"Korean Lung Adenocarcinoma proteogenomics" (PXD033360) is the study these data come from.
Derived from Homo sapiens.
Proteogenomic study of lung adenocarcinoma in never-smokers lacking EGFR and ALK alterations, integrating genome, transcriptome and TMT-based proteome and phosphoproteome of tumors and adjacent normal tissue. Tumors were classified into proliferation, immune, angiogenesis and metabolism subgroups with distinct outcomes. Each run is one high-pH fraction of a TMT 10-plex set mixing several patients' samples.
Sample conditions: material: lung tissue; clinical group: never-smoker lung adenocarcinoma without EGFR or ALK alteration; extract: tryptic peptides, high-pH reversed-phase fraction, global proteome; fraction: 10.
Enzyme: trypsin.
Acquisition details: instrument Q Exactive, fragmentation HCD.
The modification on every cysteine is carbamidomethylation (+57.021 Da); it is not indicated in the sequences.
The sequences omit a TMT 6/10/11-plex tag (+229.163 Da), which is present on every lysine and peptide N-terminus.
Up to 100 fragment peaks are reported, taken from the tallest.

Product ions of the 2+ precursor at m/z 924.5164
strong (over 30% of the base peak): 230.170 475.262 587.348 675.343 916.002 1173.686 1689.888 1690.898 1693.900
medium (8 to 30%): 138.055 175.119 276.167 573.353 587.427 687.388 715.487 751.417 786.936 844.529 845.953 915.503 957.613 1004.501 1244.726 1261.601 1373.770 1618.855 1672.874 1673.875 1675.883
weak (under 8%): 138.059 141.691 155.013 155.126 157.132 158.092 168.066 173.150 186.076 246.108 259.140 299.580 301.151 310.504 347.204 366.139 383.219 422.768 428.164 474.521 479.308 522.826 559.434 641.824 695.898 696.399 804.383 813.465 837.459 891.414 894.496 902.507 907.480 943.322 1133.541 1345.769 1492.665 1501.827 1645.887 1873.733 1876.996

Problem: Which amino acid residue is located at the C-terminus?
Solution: R = arginine.

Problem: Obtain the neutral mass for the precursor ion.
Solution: Mass (neutral) 1847.018 Da, computed as (m/z − 1.00728) × 2.

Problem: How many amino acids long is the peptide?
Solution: 12 residues.

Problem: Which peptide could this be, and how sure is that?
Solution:
#1 KQELSEAEQATR (confidence 0.99)

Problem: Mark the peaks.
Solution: y1-NH3 = 158.09 | y1 = 175.12 | intact tag = 230.17 | y2-NH3 = 259.14 | y2 = 276.17 | internal-QAT = 301.15 | y3 = 347.20 | y4 = 475.26 | a1 = 559.43 | b6^2 = 587.35 | b1 = 587.43 | y6 = 675.34 | b8^2 = 687.39 | b2 = 715.49 | b9^2 = 751.42 | b10^2 = 786.94 | y7 = 804.38 | b11^2 = 837.46 | b3 = 844.53 | y8 = 891.41 | prec-H2O^2 = 915.50 | prec-NH3^2 = 916.00 | b4 = 957.61 | y9 = 1004.50 | y10 = 1133.54 | b6 = 1173.69 | b7 = 1244.73 | y11 = 1261.60 | a8 = 1345.77 | b8 = 1373.77 | b9 = 1501.83

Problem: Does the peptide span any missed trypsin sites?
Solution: Yes, 1; the enzyme did not cut after K1.

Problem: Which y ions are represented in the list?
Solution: y1, y2, y3, y4, y6, y7, y8, y9, y10 and y11.

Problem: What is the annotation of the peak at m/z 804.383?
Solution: You are looking at y7 at m/z 804.383, which corresponds to the last 7 residues (EAEQATR), charge 1+.